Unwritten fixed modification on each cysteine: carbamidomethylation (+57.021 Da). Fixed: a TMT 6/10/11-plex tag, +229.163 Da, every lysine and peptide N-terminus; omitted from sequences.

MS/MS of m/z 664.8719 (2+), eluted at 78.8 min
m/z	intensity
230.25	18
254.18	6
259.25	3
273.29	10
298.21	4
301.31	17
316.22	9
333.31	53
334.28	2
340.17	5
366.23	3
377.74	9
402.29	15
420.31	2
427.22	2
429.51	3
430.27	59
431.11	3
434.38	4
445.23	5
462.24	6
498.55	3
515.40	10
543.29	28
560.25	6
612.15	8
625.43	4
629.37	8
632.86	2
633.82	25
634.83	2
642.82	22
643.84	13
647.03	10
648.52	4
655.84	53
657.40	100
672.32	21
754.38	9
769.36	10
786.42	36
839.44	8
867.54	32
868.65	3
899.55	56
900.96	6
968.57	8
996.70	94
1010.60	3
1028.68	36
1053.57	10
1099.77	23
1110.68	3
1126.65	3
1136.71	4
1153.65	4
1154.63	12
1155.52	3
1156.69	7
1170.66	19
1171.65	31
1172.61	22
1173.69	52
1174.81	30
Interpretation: AEINPLEGTR, probability 99%
Modifications: only the fixed ones
Theoretical neutral mass: 1327.7299 Da
Error: -0.5 ppm
Intensity explained: 66%
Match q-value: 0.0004
From protein: dihydropyrimidinase (PAPYR_3271, A0ABQ8UQ69)
Neutral mass: 1327.729 Da
Order taken from the database: none
What each peak is: 259.25 y2-NH3, 273.29 a1, 301.31 b1, 316.22 y3-NH3, 333.31 y3, 402.29 a2, 430.27 b2, 431.11 b2 13C, 445.23 y4-NH3, 462.24 y4, 515.40 a3, 543.29 b3, 629.37 a4, 655.84 prec-H2O²⁺, 657.40 b4, 672.32 y6, 754.38 b5, 769.36 y7-NH3, 786.42 y7, 867.54 b6, 868.65 b6 13C, 899.55 y8, 968.57 a7, 996.70 b7, 1010.60 y9-H2O, 1028.68 y9, 1053.57 b8, 1126.65 a9, 1136.71 b9-H2O, 1154.63 b9, 1155.52 b9 13C

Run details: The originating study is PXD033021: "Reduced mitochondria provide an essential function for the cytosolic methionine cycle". The sample material stems from Paratrimastix pyriformis. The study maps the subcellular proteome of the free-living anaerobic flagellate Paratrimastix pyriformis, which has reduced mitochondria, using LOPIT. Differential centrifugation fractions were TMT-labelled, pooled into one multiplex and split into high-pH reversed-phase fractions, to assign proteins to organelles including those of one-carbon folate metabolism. Sample conditions: material: cells; tmt channels: differential centrifugation subcellular fractions (LOPIT). The proteins were cleaved with trypsin. MS/MS on Orbitrap Fusion, fragmentation by CID. Expect fragment mass errors of up to 0.5 m/z.